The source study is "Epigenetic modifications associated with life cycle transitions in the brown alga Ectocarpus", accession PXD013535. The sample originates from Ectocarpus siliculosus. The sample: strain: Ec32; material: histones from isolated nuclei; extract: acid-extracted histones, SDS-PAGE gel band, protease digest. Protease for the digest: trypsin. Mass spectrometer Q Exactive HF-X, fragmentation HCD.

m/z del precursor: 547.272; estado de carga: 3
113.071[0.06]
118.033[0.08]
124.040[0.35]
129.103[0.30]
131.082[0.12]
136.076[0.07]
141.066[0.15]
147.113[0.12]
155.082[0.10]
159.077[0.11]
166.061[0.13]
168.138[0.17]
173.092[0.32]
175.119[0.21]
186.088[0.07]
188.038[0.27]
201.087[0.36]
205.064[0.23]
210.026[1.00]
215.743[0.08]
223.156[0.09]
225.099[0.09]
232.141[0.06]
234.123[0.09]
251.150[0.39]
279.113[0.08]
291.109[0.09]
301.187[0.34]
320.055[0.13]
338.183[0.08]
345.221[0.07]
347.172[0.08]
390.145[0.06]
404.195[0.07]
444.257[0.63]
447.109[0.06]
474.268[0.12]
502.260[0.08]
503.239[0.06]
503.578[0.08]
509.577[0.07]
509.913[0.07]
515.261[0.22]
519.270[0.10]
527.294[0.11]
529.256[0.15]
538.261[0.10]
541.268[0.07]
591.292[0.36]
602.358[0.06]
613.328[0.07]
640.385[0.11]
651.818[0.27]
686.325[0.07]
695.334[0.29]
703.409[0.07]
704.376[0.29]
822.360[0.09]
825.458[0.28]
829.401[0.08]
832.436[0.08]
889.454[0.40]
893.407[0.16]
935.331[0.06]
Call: LHSPSDGNETKEIGR (confident)
PTMs: none | Chemical formula: C67H110N22O26 | Bond coverage: 10 of 14 | Protein: N/a (Copine, D7FXN0) | Species: Ectocarpus siliculosus | Neutral mass: 1638.794 Da
Matched peaks:
113.071[0.06] "unknown"
118.033[0.08] "unknown"
124.040[0.35] "unknown"
129.103[0.30] "unknown"
131.082[0.12] "unknown"
136.076[0.07] "unknown"
141.066[0.15] "unknown"
147.113[0.12] "unknown"
155.082[0.10] "unknown"
159.077[0.11] "unknown"
166.061[0.13] "unknown"
168.138[0.17] "unknown"
173.092[0.32] "unknown"
175.119[0.21] "y1"
186.088[0.07] "unknown"
188.038[0.27] "unknown"
201.087[0.36] "unknown"
205.064[0.23] "unknown"
210.026[1.00] "unknown"
215.743[0.08] "unknown"
223.156[0.09] "a2"
225.099[0.09] "unknown"
232.141[0.06] "y2"
234.123[0.09] "unknown"
251.150[0.39] "b2"
279.113[0.08] "unknown"
291.109[0.09] "unknown"
301.187[0.34] "unknown"
320.055[0.13] "unknown"
338.183[0.08] "b3"
345.221[0.07] "y3"
347.172[0.08] "unknown"
390.145[0.06] "unknown"
404.195[0.07] "unknown"
444.257[0.63] "unknown"
447.109[0.06] "unknown"
474.268[0.12] "y4"
502.260[0.08] "y9²⁺"
503.239[0.06] "unknown"
503.578[0.08] "unknown"
509.577[0.07] "y14³⁺"
509.913[0.07] "y14³⁺+i"
515.261[0.22] "unknown"
519.270[0.10] "unknown"
527.294[0.11] "unknown"
529.256[0.15] "unknown"
538.261[0.10] "unknown"
541.268[0.07] "precursor-H2O³⁺"
591.292[0.36] "unknown"
602.358[0.06] "y5"
613.328[0.07] "unknown"
640.385[0.11] "unknown"
651.818[0.27] "y12²⁺"
686.325[0.07] "y13-H2O²⁺"
695.334[0.29] "y13²⁺"
703.409[0.07] "y6"
704.376[0.29] "unknown"
822.360[0.09] "unknown"
825.458[0.28] "unknown"
829.401[0.08] "unknown"
832.436[0.08] "unknown"
889.454[0.40] "unknown"
893.407[0.16] "unknown"
935.331[0.06] "unknown"
Likely co-fragmented peptide: GM[+15.9949]GQIM[+15.9949]PTAR (2+), giving 205.064 -> b2, 390.145 -> b4, 444.257 -> y4, 591.292 -> y5, 704.376 -> y6, 832.436 -> y7, 889.454 -> y8